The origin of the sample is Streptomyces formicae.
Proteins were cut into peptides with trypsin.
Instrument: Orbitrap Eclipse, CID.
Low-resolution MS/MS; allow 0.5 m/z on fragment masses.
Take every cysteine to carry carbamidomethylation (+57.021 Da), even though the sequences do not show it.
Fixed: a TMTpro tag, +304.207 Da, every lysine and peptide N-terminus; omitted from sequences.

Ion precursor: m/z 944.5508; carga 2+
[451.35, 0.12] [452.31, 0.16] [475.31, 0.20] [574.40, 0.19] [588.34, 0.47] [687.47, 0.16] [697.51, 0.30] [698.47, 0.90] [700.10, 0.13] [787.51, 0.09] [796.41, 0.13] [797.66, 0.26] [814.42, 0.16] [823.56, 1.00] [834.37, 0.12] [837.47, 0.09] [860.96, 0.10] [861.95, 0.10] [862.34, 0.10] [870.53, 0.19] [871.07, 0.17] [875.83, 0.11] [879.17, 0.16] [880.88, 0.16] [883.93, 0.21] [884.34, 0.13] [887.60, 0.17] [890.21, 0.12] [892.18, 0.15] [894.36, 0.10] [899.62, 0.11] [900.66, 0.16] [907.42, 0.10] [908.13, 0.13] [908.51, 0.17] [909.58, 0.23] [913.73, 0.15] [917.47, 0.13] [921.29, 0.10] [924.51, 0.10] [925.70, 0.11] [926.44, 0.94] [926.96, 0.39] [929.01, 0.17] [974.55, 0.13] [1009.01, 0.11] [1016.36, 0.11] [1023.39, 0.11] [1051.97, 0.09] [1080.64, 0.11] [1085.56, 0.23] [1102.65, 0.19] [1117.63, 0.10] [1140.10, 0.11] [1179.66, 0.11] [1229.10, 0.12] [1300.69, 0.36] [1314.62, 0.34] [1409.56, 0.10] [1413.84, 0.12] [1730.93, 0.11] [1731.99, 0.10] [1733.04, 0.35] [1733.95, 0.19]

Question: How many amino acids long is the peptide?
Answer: Number of residues: 15.

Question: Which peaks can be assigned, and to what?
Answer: 588.34 -> y5; 887.60 -> y8 +LAD; 974.55 -> y9 +S; 1102.65 -> y10 +Q; 1314.62 -> y12 +LV; 1413.84 -> y13 +V; 475.31 -> b2 +GL; 574.40 -> b3 +V; 687.47 -> b4 +L; 1300.69 -> b10; 870.53 -> y8-NH3; 1085.56 -> y10-NH3; 698.47 -> y13-H2O^2

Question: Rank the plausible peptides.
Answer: GLVLVQSLADAWGVR (prob. 99%)

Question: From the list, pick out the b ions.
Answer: b2, b3, b4 and b10.